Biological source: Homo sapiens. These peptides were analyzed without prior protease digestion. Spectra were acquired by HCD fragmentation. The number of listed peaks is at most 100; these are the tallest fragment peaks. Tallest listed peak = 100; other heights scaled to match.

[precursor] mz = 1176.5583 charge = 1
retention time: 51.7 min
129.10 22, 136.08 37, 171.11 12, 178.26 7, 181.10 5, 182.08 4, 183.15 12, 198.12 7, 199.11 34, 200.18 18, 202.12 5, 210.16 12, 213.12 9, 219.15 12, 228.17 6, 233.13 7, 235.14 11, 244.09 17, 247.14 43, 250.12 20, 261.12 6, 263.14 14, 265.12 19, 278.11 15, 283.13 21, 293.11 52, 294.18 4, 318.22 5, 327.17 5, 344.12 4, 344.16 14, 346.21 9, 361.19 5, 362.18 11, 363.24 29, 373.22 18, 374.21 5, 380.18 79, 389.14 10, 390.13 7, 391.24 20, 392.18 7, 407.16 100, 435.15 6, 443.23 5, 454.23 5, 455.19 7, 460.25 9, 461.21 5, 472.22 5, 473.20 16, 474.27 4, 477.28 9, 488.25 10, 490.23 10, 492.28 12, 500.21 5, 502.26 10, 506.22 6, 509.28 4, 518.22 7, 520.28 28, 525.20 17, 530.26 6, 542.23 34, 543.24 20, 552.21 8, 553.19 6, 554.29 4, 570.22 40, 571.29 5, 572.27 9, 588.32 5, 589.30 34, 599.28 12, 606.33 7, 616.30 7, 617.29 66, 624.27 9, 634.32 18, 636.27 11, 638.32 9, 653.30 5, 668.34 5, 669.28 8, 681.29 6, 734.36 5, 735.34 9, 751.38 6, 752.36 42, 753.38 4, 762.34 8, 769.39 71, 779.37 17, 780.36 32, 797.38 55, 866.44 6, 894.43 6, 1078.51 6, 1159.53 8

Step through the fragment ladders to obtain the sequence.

The precursor's neutral mass is 1175.551 Da, given m/z 1176.5583 and charge 1+.

y-ion ladder, read starting at the C-terminus, from H2O plus a proton (19.018):
y1 182.08: +163.06 = Y
y2 283.13: +101.05 = T
y3 380.18: +97.05 = P
y4 543.24: +163.06 = Y
From the final y ion to the full peptide (MH+): 633.32 = a gap, left open

b series (read from the N-terminus; start 1.007, a proton):
b2 228.17: +227.16 = possibly K + V
b3 391.24: +163.07 = Y
b4 520.28: +129.04 = E
b5 634.32: +114.04 = N
b6 797.38: +163.06 = Y
b7 894.43: +97.05 = P
(MH+ - H2O) less the final b ion: 264.12 = possibly T + Y

These steps get as far as [227.16 Da]YENYPTY, leaving the gaps open.

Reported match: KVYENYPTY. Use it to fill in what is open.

227.16 = KV (calculated 227.163)
Peptide mass: 1175.550 Da (calculated).

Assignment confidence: 0.99
Peak annotations: 136.08 -> immonium Y | 182.08 -> y1 | 200.18 -> a2 | 228.17 -> b2 | 265.12 -> y2-H2O | 283.13 -> y2 | 363.24 -> a3 | 380.18 -> y3 | 391.24 -> b3 | 392.18 -> internal VYE | 407.16 -> internal YEN | 492.28 -> a4 | 502.26 -> b4-H2O | 506.22 -> internal VYEN | 520.28 -> b4 | 543.24 -> y4 | 570.22 -> internal YENY | 606.33 -> a5 | 616.30 -> b5-H2O | 617.29 -> b5-NH3 | 634.32 -> b5 | 769.39 -> a6 | 779.37 -> b6-H2O | 780.36 -> b6-NH3 | 797.38 -> b6 | 866.44 -> a7 | 894.43 -> b7 | 1159.53 -> precursor-NH3